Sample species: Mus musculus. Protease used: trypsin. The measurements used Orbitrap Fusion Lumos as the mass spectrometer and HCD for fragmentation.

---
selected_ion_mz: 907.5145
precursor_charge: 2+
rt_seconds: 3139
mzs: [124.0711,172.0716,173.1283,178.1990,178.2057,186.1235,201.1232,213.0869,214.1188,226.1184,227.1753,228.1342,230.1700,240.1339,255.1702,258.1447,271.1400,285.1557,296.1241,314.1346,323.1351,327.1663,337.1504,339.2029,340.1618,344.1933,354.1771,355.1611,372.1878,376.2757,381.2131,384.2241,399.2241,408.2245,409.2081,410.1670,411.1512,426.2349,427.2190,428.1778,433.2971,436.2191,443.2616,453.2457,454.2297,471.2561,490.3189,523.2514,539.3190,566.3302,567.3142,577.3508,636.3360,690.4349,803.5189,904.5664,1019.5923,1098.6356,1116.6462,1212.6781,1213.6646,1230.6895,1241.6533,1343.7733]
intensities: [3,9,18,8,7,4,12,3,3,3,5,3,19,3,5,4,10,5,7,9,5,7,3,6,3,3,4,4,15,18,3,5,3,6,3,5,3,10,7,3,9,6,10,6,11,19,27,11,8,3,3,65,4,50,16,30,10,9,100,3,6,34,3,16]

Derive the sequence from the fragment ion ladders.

The uncharged mass of the precursor at m/z 907.5145 (2+) is 1813.014 Da.

The y series is read from the C-terminus and starts from water plus a proton (19.018):
y1 376.2757: +357.2579 = K(+229.16)
y2 433.2971: +57.0214 = G
y3 490.3189: +57.0218 = G
y4 577.3508: +87.0319 = S
y5 690.4349: +113.0841 = L/I
y6 803.5189: +113.0840 = L/I
y7 904.5664: +101.0475 = T
y8 1019.5923: +115.0259 = D
y9 1116.6462: +97.0539 = P
y10 1230.6895: +114.0433 = N
y11 1343.7733: +113.0838 = L/I
Step from the final y ion to the whole peptide (MH+): 470.25 = a gap (residues unknown)

With a proton (1.007) as the starting point, the b ladder from the N-terminus reads:
b2 201.1232: +200.1159 = a gap that may be L/I + S, or T + V (this step gives no order)
b3 258.1447: +57.0215 = G
b4 372.1878: +114.0431 = N
b5 471.2561: +99.0683 = V

Combined: [200.1159 Da]GNVLNPDTLLSGGK(tmt). These steps give only the mass of each gap. Any L could be I.

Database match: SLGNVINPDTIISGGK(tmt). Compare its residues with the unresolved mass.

200.1159: SL, 200.116 by calculation
Calculated mass 1813.015 Da; observed 1813.014 Da.

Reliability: 99%
Ions assigned: 1116.6462 = y9+, 577.3508 = y4+, 690.4349 = y5+, 1230.6895 = y10+, 904.5664 = y7+, 490.3189 = y3+, 230.1700 = cleaved tag, 471.2561 = b5+, 376.2757 = y1+, 173.1283 = a2+, 1343.7733 = y11+, 803.5189 = y6+, 372.1878 = b4+, 201.1232 = b2+, 454.2297 = b5-NH3+, 271.1400 = int GNV, 1019.5923 = y8+, 443.2616 = a5+, 1098.6356 = y9-H2O+, 433.2971 = y2+, 314.1346 = int PDT, 172.0716 = int GN, 296.1241 = int PDT-H2O, 427.2190 = int PDTI, 1213.6646 = y10-NH3+, 453.2457 = b5-H2O+, 285.1557 = int LGN, 227.1753 = int II, 384.2241 = int LGNV, 258.1447 = b3+, 354.1771 = b4-H2O+, 186.1235 = int NV-CO, 355.1611 = b4-NH3+, 213.0869 = int PD, 214.1188 = int NV, 1212.6781 = y10-H2O+, 428.1778 = int NPDT, 344.1933 = a4+, 228.1342 = int IN, 566.3302 = b6-H2O+, 240.1339 = b3-H2O+, 567.3142 = b6-NH3+